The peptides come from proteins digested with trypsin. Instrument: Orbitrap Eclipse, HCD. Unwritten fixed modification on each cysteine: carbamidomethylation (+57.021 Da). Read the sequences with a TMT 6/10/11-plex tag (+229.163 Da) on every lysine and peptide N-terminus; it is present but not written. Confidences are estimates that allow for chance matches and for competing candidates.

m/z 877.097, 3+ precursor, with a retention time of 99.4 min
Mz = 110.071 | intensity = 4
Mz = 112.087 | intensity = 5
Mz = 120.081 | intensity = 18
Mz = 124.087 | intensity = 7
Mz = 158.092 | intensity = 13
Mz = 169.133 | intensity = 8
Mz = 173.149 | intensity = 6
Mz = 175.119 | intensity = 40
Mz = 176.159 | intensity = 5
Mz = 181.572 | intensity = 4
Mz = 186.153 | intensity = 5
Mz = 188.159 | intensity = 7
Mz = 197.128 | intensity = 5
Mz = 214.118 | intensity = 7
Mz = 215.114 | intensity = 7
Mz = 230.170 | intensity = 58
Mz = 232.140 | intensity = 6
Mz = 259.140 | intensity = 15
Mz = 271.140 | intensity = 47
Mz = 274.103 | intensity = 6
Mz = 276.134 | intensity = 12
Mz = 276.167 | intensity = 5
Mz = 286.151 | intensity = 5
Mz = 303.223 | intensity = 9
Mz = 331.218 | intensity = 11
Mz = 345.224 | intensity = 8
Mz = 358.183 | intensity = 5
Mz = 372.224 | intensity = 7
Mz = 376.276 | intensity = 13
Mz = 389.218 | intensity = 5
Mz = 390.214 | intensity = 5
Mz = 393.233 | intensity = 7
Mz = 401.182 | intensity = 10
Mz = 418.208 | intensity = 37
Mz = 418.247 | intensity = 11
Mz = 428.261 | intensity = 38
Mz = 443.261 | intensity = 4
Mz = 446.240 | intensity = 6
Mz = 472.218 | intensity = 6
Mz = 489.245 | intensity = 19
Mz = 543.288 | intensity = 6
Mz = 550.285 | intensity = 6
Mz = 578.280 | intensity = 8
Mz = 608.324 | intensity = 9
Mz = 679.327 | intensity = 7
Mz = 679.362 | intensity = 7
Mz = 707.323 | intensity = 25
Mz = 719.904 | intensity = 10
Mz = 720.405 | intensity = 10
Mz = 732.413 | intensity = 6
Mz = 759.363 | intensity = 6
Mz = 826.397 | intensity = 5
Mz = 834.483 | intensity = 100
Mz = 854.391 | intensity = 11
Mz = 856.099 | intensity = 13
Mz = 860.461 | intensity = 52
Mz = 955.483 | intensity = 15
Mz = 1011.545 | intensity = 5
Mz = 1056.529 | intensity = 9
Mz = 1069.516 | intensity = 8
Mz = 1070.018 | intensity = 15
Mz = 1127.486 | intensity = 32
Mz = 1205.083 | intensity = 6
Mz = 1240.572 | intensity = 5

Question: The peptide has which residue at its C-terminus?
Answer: R = arginine.

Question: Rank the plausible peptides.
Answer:
1. TSCEFTGDILRTPVSEDM[+15.9949]LGR 99%

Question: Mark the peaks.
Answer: {"imm. R-NH3": 112.087, "imm. F": 120.081, "y1-NH3": 158.092, "y1": 175.119, "y2-NH3": 215.114, "intact tag": 230.170, "y2": 232.140, "TGD internal": 274.103, "a1": 303.223, "b1": 331.218, "y3": 345.224, "b2": 418.247, "y4-CH4SO": 428.261, "y5-CH4SO": 543.288, "a3": 550.285, "b3": 578.280, "a4": 679.327, "b4": 707.323, "y7-CH4SO": 759.363, "a5": 826.397, "b5": 854.391, "y9-CH4SO": 955.483, "y10-CH4SO": 1056.529, "b17^2": 1069.516, "b17^2 M+1": 1070.018, "b8": 1127.486, "b9": 1240.572}

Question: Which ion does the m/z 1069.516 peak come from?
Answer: m/z 1069.516 represents b17^2, namely the first 17 residues (TSCEFTGDILRTPVSED), charge 2+.

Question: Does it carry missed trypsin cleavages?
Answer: The number of missed sites is 1: after R11.

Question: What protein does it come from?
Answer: V-type proton ATPase subunit B, brain isoform (Atp6v1b2, P62814), residues 110 to 130.